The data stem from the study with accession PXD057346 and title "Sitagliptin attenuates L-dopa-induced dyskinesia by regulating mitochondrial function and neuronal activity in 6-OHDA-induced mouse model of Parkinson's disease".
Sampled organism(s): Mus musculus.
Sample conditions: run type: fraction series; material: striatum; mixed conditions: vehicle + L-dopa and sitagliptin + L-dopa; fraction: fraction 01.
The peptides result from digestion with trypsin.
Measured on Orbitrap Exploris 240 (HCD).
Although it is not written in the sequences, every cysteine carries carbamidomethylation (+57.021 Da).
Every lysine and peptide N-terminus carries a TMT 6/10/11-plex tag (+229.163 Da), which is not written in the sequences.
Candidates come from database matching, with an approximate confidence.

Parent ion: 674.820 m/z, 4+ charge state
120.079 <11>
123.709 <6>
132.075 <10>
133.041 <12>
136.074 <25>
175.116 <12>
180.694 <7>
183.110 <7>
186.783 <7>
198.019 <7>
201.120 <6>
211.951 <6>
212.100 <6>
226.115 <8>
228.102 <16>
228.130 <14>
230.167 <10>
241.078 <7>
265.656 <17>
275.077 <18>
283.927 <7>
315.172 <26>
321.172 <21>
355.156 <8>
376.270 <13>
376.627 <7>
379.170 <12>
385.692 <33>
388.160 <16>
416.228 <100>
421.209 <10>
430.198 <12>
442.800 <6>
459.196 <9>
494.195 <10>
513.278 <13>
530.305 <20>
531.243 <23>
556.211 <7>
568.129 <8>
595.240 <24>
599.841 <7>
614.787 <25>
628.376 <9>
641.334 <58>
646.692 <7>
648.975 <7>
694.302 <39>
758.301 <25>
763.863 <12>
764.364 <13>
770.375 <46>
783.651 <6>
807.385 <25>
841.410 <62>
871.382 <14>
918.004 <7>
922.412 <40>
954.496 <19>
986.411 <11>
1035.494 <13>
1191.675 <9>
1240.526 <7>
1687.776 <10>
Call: ADPQEAINCLNAAIDIYTDM(ox)GR (prob. 0.99)
PTMs: oxidation on M20
Molecular formula: C110[13C]4H183N30[15N]O40S2
Calculated mass: 2695.2785 Da
Explained intensity: 66%
Backbone bonds with an ion: 13 of 21
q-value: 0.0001
From protein: Beta-soluble NSF attachment protein (Napb, P28663)
Residues: 95-116
Residues whose order the peaks leave open: A1-D2, N8-I14, M20-G21
Fragment matches:
416.228,b2
841.410,b6
641.334,b4
770.375,b5
922.412,y8-CH4SO
694.302,y6-CH4SO
315.172,y3-CH4SO
758.301,y6
807.385,y7-CH4SO
136.074,imm Y
595.240,y5
531.243,y5-CH4SO
954.496,b7
275.077,NC internal
388.160,INC internal
228.130,IN internal
871.382,y7
1035.494,y9-CH4SO
513.278,b3
175.116,y1
133.041,imm C(cam)
379.170,y3
430.198,y4-CH4SO
986.411,y8
230.167,whole tag
494.195,y4
459.196,AINC internal
226.115,PQ internal
355.156,PQE internal